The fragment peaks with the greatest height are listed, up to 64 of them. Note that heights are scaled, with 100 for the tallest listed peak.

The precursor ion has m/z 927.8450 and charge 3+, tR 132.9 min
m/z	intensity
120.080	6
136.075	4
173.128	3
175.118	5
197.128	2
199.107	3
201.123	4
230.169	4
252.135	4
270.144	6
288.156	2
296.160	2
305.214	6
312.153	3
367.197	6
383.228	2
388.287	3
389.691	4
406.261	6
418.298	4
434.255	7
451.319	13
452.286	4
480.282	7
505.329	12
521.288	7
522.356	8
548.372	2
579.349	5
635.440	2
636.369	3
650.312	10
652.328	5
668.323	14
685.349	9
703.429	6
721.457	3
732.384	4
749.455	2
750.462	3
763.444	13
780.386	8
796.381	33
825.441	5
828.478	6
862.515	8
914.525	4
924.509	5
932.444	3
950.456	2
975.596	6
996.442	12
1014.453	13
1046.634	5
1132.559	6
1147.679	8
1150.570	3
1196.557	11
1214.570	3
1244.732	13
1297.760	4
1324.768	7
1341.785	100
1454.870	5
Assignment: [TMTpro]-ESM[Oxidation]QMSLSLLPPTALVGLITFGR, probable
Modified residues: a TMTpro tag on the N-terminus and oxidation on M3
Formula: C118[13C]7H210N28[15N]2O36S2
Calculated monoisotopic mass: 2780.5141 Da
Error: -0.3 ppm
Intensity explained: 72%
Backbone bonds with an ion: 15 of 22
Protein: Protein transport protein Sec23A (Sec23a, Q01405)
Location: 149-171
Species: Mus musculus
Order not fixed by the main ion series: M5-S6, L7-S8, G17-G22
Peaks accounted for:
- immonium F, 120.080
- int SL-CO, 173.128
- y1, 175.118
- int PT, 199.107
- int SL, 201.123
- int PTA-H2O, 252.135
- int PTA, 270.144
- int SLS, 288.156
- int PPT, 296.160
- intact tag, 305.214
- int PPTA, 367.197
- int PTAL, 383.228
- a1, 406.261
- b1, 434.255
- int PPTAL, 480.282
- b2, 521.288
- int PPTALV, 579.349
- b3-H2O, 650.312
- b3, 668.323
- b4-CH4SO, 732.384
- y7, 763.444
- b4, 796.381
- y8, 862.515
- b6-CH4SO, 950.456
- y9, 975.596
- b6-H2O, 996.442
- b6, 1014.453
- y10, 1046.634
- y11, 1147.679
- b8-CH4SO, 1150.570
- b8-H2O, 1196.557
- b8, 1214.570
- y12, 1244.732
- y13-NH3, 1324.768
- y13, 1341.785
- y14, 1454.870

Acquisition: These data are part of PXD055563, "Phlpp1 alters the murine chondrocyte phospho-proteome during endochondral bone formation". Sample from Mus musculus. Sample details: material: chondrocytes; extract: total protein (unenriched); fraction: 01. Enzyme used for proteolysis: trypsin. Instrument of acquisition: Orbitrap Fusion Lumos.